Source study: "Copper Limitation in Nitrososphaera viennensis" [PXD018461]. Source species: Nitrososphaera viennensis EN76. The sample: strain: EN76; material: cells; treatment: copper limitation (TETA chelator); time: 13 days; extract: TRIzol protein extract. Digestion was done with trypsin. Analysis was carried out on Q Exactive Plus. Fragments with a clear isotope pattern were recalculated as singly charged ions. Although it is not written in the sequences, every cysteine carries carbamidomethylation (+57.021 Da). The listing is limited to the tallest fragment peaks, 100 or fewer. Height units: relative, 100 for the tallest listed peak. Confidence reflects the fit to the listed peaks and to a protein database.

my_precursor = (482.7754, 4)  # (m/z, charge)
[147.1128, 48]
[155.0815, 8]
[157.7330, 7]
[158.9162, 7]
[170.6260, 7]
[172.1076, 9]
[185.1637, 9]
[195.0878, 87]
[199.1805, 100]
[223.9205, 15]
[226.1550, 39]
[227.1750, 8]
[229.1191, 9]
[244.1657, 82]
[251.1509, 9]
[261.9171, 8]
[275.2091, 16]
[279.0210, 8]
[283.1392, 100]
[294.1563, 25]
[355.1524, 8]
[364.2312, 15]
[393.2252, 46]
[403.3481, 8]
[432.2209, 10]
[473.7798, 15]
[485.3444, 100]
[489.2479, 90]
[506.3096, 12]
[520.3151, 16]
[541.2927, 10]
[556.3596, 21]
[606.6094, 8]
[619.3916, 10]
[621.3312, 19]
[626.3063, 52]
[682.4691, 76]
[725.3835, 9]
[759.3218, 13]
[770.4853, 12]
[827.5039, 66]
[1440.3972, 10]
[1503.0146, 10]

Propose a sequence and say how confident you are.
LIHGVVLDKEVVHGGMPK
Assignment confidence: secure, 99%

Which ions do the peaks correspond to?
  147.1128 y1
  199.1805 a2
  226.1550 y2-H2O
  227.1750 b2
  244.1657 y2
  294.1563 internal-HGV
  364.2312 b3
  393.2252 internal-HGVV
  432.2209 y4
  489.2479 y5
  520.3151 b5
  541.2927 y10^2
  619.3916 b6
  626.3063 y6
  725.3835 y7

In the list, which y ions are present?
y1, y2, y4, y5, y6, y7 and y10.